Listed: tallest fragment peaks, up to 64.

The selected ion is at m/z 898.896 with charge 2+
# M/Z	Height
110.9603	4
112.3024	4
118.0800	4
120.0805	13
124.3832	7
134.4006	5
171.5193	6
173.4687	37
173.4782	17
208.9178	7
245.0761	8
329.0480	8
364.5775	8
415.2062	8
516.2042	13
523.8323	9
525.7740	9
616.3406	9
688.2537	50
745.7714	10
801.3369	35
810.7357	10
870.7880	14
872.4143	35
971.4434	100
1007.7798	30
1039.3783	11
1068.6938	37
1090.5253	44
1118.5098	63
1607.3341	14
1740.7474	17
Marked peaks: 516.20 b4; 688.25 b6; 801.34 b7; 971.44 b9; 1118.51 b10; 245.08 int DE; 120.08 immonium F
Suggested sequence: RDEDGDLVAFSSDEEL [90%]
Modifications: none
Elemental formula: C74H113N19O33
Theoretical neutral mass: 1795.7748 Da
Intensity explained: 43%
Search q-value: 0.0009
Organism: Homo sapiens
Order taken from the database: R1-D4, G5-D6, V8-A9, S11-L16

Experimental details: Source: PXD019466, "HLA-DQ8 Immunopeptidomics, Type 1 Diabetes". The sample analysed here came from Homo sapiens. Recorded for this sample: material: B lymphoblastoid cells (EBV-transformed), HLA-DQ8 immunopurified peptides; extract: anti-HLA-DQ immunoaffinity, acid elution. The peptides went into the measurement without being digested by a protease. MS instrument: Orbitrap Fusion.